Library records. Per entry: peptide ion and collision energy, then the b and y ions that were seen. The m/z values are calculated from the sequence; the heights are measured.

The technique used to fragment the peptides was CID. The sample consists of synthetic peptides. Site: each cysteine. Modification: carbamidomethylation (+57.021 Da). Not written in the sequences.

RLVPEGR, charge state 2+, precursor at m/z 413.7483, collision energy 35
peak 175.12 / 500 = y1+
peak 232.14 / 9702 = y2+
peak 270.19 / 200 = b2+
peak 326.69 / 100 = b6++
peak 369.26 / 2300 = b3+
peak 458.24 / 1200 = y4+
peak 466.31 / 200 = b4+
peak 557.30 / 800 = y5+
peak 595.36 / 10000 = b5+
peak 652.38 / 900 = b6+
peak 670.39 / 1801 = y6+

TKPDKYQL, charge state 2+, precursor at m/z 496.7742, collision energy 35
peak 230.15 / 2300 = b2+
peak 382.20 / 300 = y6++
peak 423.22 / 300 = y3+
peak 431.23 / 700 = b7++
peak 446.25 / 200 = y7++
peak 763.40 / 10000 = y6+

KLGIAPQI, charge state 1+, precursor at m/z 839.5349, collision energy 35
peak 242.19 / 300 = b2+
peak 260.16 / 200 = y2+
peak 357.21 / 4500 = y3+
peak 412.29 / 1000 = b4+
peak 428.25 / 2300 = y4+
peak 483.33 / 10000 = b5+
peak 580.38 / 1000 = b6+
peak 598.36 / 400 = y6+
peak 708.44 / 3000 = b7+
peak 711.44 / 1500 = y7+

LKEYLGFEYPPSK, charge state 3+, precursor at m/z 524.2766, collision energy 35
peak 214.63 / 800 = y4++
peak 234.14 / 200 = y2+
peak 242.19 / 700 = b2+
peak 296.16 / 1801 = y5++
peak 324.19 / 300 = b5++
peak 331.20 / 1600 = y3+
peak 352.70 / 200 = b6++
peak 360.68 / 600 = y6++
peak 371.23 / 300 = b3+
peak 426.24 / 2100 = b7++
peak 428.25 / 10000 = y4+
peak 434.22 / 4099 = y7++
peak 462.73 / 2100 = y8++
peak 490.76 / 4600 = b8++
peak 534.29 / 700 = b4+
peak 572.29 / 4399 = b9++
peak 591.31 / 9199 = y5+
peak 600.80 / 200 = y10++
peak 620.82 / 300 = b10++
peak 647.38 / 2700 = b5+
peak 665.32 / 1000 = y11++
peak 669.34 / 200 = b11++
peak 704.40 / 2400 = b6+
peak 712.86 / 800 = b12++
peak 720.36 / 6201 = y6+
peak 729.37 / 700 = y12++
peak 851.47 / 1600 = b7+
peak 867.42 / 1100 = y7+
peak 924.45 / 600 = y8+
peak 980.51 / 1200 = b8+
peak 1143.57 / 200 = b9+

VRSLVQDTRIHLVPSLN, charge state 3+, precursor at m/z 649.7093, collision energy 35
peak 430.23 / 1500 = y4+
peak 529.30 / 200 = y5+
peak 575.34 / 300 = y10++
peak 709.91 / 500 = b12++
peak 759.45 / 10000 = b13++
peak 798.45 / 700 = b7+
peak 851.49 / 500 = b15++
peak 908.03 / 1400 = b16++

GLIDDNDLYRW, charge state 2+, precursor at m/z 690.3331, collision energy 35
peak 205.10 / 900 = y1+
peak 284.20 / 1200 = b3+
peak 361.20 / 7402 = y2+
peak 399.22 / 900 = b4+
peak 514.25 / 1200 = b5+
peak 524.26 / 5801 = y3+
peak 548.74 / 200 = y8++
peak 588.29 / 3799 = b10++
peak 605.28 / 10000 = y9++
peak 628.29 / 800 = b6+
peak 637.35 / 1899 = y4+
peak 661.82 / 500 = y10++
peak 743.32 / 1000 = b7+
peak 752.37 / 1200 = y5+
peak 856.40 / 1400 = b8+
peak 866.42 / 2000 = y6+
peak 981.44 / 1899 = y7+
peak 1019.47 / 2700 = b9+
peak 1096.47 / 6099 = y8+
peak 1175.57 / 5400 = b10+
peak 1209.55 / 1000 = y9+